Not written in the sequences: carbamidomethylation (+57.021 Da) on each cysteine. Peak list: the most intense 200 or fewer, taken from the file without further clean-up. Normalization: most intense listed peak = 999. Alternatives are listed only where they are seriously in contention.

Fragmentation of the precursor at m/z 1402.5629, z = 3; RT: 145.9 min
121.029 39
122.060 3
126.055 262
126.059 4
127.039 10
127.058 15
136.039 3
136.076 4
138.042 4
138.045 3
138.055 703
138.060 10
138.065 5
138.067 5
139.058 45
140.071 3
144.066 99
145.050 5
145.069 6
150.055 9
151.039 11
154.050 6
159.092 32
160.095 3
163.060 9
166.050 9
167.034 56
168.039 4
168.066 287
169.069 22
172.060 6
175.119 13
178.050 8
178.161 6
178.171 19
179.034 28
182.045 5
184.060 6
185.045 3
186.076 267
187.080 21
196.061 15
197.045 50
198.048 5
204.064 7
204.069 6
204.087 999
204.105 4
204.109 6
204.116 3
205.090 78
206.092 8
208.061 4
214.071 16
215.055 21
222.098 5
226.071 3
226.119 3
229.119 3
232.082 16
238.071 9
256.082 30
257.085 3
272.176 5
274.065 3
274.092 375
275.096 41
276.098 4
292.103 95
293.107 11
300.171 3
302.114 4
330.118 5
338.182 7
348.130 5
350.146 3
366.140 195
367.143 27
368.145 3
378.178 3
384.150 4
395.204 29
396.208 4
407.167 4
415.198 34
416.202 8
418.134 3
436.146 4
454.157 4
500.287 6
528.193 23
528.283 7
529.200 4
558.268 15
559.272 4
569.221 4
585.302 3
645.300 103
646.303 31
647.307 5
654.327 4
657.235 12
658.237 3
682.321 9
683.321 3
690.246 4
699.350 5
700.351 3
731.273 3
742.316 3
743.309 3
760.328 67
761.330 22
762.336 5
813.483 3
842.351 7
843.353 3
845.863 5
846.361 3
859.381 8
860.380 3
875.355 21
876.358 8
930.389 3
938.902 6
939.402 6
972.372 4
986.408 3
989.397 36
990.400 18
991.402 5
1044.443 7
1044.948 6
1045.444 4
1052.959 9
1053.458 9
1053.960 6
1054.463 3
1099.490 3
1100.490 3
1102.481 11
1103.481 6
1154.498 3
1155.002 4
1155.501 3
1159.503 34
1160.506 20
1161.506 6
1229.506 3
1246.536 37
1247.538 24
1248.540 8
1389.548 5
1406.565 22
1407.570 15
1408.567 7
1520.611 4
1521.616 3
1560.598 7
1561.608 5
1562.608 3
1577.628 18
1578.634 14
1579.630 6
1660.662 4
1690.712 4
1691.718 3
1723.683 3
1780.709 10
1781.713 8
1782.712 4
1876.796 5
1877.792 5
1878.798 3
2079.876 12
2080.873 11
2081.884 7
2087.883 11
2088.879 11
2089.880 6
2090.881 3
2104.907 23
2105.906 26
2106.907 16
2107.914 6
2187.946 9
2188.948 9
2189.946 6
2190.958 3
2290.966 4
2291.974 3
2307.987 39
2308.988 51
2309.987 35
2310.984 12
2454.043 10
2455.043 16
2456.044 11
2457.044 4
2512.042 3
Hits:
* LDWLGN(HexNAc5Hex4Fuc1NeuAc1)CSGLNDDSYGYR, strong
Precursor mass error: +2.3 ppm
Matched intensity: 76%
Backbone bonds with an ion: 13 of 17
Protein match: Sodium/potassium-transporting ATPase subunit beta-1 (Atp1b1, P14094)
Organism: Mus musculus
Measured neutral mass: 4204.667 Da
Order taken from the database: L1-W3, G5-N6, G16-Y17
Ion assignments:
204.09,ox HexNAc
138.06,ox HexNAc fragment
274.09,ox NeuAc-H2O
168.07,ox HexNAc-2H2O
186.08,ox HexNAc-H2O
366.14,ox HexHexNAc
645.30,y5
144.07,ox HexNAc fragment
292.10,ox NeuAc
760.33,y6
2308.99,Y1 13C
275.10,ox NeuAc-H2O 13C
2307.99,Y1
1246.54,y11
989.40,y8
2309.99,Y1 13C2
1159.50,y10
415.20,b3
159.09,W immonium
646.30,y5 13C
395.20,y3
367.14,ox HexHexNAc 13C
2105.91,Y0 13C
1247.54,y11 13C
528.19,ox Hex2HexNAc
2104.91,Y0
1406.57,y12
761.33,y6 13C
169.07,ox HexNAc-2H2O 13C
875.36,y7
187.08,ox HexNAc-H2O 13C
1160.51,y10 13C
1577.63,y14
990.40,y8 13C
2455.04,Y1+Fuc 13C
2106.91,Y0 13C2
558.27,y4
1407.57,y12 13C
1578.63,y14 13C
175.12,y1
657.24,ox HexHexNAcNeuAc
2310.98,Y1 13C3
2456.04,Y1+Fuc 13C2
293.11,ox NeuAc 13C
1102.48,y9
2454.04,Y1+Fuc
1248.54,y11 13C2
876.36,y7 13C
416.20,b3 13C
1408.57,y12 13C2
1579.63,y14 13C2
2107.91,Y0 13C3
1103.48,y9 13C
1161.51,y10 13C2
145.07,ox HexNAc fragment 13C
647.31,y5 13C2
762.34,y6 13C2
991.40,y8 13C2
272.18,int(WL-CO)
396.21,y3 13C
276.10,ox NeuAc-H2O 13C2
302.11,int(DW)
2457.04,Y1+Fuc 13C3
529.20,ox Hex2HexNAc 13C
559.27,y4 13C
368.15,ox HexHexNAc 13C2
160.10,W immonium 13C
300.17,int(WL)
658.24,ox HexHexNAcNeuAc 13C

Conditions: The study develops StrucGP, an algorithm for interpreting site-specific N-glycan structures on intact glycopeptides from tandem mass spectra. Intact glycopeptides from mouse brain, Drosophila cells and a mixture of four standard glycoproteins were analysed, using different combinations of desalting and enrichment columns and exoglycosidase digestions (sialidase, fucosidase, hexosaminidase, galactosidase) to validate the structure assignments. Conditions of this sample: organism: Mus musculus; material: brain; treatment: untreated; extract: C18 desalting, MAX then HILIC glycopeptide enrichment. Digestion: trypsin. The instrument in this experiment was Orbitrap Fusion Lumos; ions were fragmented by HCD.